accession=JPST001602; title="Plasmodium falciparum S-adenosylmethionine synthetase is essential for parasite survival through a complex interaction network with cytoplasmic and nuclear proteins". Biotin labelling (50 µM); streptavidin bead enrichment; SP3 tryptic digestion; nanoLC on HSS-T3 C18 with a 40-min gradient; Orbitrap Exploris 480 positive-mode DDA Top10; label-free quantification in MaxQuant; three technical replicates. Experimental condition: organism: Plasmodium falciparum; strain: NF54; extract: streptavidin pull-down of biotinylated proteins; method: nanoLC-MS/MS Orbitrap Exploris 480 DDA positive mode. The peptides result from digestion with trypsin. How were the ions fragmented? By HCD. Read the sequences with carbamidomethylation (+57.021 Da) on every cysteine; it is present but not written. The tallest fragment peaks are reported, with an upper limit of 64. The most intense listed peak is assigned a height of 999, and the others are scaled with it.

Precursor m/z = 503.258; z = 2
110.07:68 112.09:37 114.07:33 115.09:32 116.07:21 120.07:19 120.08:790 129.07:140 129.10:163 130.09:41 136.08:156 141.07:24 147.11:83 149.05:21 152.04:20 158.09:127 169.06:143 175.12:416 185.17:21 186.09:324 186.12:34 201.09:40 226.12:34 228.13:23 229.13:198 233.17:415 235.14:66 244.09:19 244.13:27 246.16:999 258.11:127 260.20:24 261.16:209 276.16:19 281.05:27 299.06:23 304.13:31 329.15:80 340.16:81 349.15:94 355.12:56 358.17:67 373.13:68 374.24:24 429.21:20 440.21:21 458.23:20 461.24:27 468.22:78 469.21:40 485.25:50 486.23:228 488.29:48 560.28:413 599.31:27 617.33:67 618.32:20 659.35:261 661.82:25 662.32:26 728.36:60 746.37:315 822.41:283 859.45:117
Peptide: KMEENLNK
Probability: 0.90
Other possibilities: none close
Formula: C41H72N12O15S | Matched intensity: 14% | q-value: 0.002 | Precursor neutral mass: 1004.501 Da | Order not fixed by the main ion series: K1-M2
Peak annotations: 129.10: y1-H2O, 130.09: y1-NH3, 147.11: y1, 244.13: y2-NH3, 261.16: y2, 374.24: y3, 488.29: y4, 599.31: y5-H2O, 617.33: y5, 728.36: y6-H2O, 746.37: y6